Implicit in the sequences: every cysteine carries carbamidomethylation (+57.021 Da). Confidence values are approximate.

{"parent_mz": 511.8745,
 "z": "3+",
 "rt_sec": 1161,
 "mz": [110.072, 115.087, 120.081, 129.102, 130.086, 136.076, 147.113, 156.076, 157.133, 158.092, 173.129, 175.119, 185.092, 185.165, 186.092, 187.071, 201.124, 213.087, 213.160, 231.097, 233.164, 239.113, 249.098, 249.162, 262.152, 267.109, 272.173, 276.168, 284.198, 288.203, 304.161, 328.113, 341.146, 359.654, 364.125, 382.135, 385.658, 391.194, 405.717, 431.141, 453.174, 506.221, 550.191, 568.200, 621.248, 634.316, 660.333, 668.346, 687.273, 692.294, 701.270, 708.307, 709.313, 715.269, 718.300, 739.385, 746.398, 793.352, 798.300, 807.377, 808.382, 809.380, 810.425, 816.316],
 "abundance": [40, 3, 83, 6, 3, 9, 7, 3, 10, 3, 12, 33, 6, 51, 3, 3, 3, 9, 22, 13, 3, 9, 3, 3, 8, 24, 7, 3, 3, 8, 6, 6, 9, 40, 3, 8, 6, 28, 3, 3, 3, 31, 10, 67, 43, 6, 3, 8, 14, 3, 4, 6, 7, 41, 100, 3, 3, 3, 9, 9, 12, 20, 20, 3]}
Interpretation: HEDADFTPDDSER
Confidence in the match: confident
Elemental formula: C62H88N18O28 | Monoisotopic mass: 1532.6015 Da | Precursor error: +0.1 ppm | Share of listed intensity explained: 68% | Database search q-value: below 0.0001 | Protein: Elongation factor G (fusA, A1B023) | Protein's organism: Paracoccus denitrificans | Stretches of unproven order: H1-E2
Explained peaks: 718.300 is y6+ | 120.081 is imm F | 568.200 is b5+ | 621.248 is y5+ | 715.269 is b6+ | 110.072 is imm H | 359.654 is y6++ | 175.119 is y1+ | 506.221 is y4+ | 391.194 is y3+ | 267.109 is b2+ | 687.273 is a6+ | 550.191 is b5-H2O+ | 239.113 is a2+ | 213.087 is int(PD) | 798.300 is b7-H2O+ | 382.135 is b3+ | 185.092 is int(PD-CO) | 304.161 is y2+ | 328.113 is int(PDD) | 701.270 is y6-NH3+ | 364.125 is b3-H2O+ | 453.174 is b4+ | 187.071 is int(DA) | 431.141 is int(EDAD) | 158.092 is y1-NH3+ | 249.098 is b2-H2O+ | 816.316 is b7+

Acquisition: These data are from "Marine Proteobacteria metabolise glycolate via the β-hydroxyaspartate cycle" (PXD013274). The specimen is from Paracoccus denitrificans PD1222. enzyme=trypsin. Spectrometer: Q Exactive.